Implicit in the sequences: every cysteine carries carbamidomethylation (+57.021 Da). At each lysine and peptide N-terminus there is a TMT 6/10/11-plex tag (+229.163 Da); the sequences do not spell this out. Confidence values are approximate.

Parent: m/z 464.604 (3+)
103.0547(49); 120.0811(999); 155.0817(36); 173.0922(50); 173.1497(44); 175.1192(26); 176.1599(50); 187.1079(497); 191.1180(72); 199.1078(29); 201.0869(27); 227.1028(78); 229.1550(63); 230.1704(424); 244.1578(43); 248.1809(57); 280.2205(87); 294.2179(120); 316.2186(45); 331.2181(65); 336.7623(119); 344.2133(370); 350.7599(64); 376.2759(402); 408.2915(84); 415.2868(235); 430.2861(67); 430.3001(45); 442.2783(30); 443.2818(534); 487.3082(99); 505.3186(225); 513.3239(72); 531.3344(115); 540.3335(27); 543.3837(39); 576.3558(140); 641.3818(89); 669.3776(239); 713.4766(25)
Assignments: y1 +K at 376.2759, y2 +E at 505.3186, y3 +A at 576.3558, b1 +N at 344.2133, b2 +V at 443.2818, b3 +P at 540.3335, b4 +E at 669.3776, y2-H2O at 487.3082, y2-H2O++ at 244.1578, a1 at 316.2186, a2 at 415.2868, a4 at 641.3818, internal-AE-CO at 173.0922, internal-PE-CO at 199.1078, internal-AE at 201.0869, internal-PE at 227.1028, immonium F at 120.0811, cleaved tag at 230.1704
Best hit: NVPEFAEK
Chance of being right: 0.99
Mods: only the fixed ones | Molecular formula: C58[13C]8H104N12[15N]2O18 | Intensity explained: 69% | Cleavages seen: 7 of 7 | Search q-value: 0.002 | Neutral mass: 1390.790 Da | Residues whose order the peaks leave open: none

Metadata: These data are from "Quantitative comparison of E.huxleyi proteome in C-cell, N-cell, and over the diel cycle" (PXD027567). The sample was obtained from Emiliania huxleyi. Cleavage enzyme: trypsin. Acquisition details: instrument Q Exactive HF, fragmentation HCD.